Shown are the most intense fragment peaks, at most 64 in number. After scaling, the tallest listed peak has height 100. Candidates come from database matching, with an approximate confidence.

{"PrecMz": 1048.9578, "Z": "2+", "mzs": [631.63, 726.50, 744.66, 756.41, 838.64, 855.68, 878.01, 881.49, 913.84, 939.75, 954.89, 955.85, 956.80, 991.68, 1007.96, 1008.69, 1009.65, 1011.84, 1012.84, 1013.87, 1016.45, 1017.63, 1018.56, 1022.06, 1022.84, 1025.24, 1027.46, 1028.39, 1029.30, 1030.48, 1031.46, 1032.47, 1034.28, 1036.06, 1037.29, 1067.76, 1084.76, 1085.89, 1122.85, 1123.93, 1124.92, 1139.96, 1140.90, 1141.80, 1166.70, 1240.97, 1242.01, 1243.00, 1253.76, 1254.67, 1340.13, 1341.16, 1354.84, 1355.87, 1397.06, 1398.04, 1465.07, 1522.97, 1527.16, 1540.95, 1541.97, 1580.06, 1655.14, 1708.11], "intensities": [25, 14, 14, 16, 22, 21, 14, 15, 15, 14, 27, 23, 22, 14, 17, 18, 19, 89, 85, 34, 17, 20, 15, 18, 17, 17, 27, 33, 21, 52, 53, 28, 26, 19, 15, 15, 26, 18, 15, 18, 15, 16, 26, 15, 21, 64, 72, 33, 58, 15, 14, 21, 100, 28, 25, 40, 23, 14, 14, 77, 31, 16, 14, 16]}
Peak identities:
1166.70 y11
1253.76 y12
1354.84 y13
1540.95 y14
878.01 y16++
991.68 y18++
1580.06 b13
1708.11 b15
726.50 b6-NH3
1254.67 y12 13C
1355.87 y13 13C
1541.97 y14 13C
Ranking:
1. DNLTLWTSDM(+15.99)QEEGAGEGK [high]
Matched intensity: 23% | Backbone bonds with an ion: 8 of 18 | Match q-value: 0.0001 | Protein match: 14-3-3 domain-containing protein (SELMODRAFT_184464, D8R448) | Protein positions: 229-247 | Measured neutral mass: 2095.901 Da | Residues whose order the peaks leave open: N2-L3, T4-L5, D9-E13, G14-A15, G16-K19

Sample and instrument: The sample was obtained from Selaginella moellendorffii. Recorded for this sample: run type: fraction series; material: green tissue; extract: native protein extract, size exclusion chromatography; fraction: SEC fraction 20. Cleaved with trypsin. Instrument for these spectra: Orbitrap Fusion Lumos. Fragment m/z values are accurate only to about 0.5.